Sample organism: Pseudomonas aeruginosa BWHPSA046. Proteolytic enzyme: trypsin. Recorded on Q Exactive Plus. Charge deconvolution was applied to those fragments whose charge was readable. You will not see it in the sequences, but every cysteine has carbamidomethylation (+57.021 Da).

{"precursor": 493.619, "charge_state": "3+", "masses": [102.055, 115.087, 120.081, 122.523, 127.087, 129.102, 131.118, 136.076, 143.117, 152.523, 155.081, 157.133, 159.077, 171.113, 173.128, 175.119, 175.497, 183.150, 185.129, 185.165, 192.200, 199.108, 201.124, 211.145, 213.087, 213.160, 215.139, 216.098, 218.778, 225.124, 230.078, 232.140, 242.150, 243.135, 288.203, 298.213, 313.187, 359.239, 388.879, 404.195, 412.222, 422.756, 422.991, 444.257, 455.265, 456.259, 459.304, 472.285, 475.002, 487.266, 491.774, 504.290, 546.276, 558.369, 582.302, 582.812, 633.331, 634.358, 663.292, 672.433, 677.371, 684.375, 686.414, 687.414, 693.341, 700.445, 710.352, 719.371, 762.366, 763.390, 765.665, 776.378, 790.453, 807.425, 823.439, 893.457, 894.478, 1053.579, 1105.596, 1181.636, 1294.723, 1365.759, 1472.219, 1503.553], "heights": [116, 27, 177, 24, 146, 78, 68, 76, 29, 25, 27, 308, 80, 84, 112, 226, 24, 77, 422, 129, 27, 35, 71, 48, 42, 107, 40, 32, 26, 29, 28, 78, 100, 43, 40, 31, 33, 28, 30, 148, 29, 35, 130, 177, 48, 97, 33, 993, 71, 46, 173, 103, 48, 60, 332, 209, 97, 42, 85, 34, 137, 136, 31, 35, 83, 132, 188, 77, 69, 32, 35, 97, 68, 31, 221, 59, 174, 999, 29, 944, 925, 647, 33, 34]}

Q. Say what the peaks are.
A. 175.119: y(1) +R | 472.285: y(4) +PLS | 684.375: y(6) +PD | 456.259: y(8)++ +AR | 491.774: y(9)++ +A | 1053.579: y(10) +A | 1181.636: y(11) +Q | 1294.723: y(12) +L | 1365.759: y(13) +A | 185.129: b(2) +LA | 298.213: b(3) +L | 504.290: b(10)++ | 455.265: y(4)-NH3 | 823.439: y(7)-NH3 | 412.222: y(7)-NH3++ | 894.478: y(8)-NH3 | 582.812: y(11)-NH3++ | 157.133: a(2) | 173.128: int. LS-CO | 183.150: int. PL-CO | 201.124: int. LS | 211.145: int. PL | 213.087: int. PD | 242.150: int. LQ | 313.187: int. ALQ

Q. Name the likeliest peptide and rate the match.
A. LALQAAARPDPLSR (confident)

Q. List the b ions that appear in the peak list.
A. b2, b3 and b10.

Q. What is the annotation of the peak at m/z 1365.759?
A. That's y(13) at m/z 1365.759, in other words the last 13 residues (ALQAAARPDPLSR), charge 1+.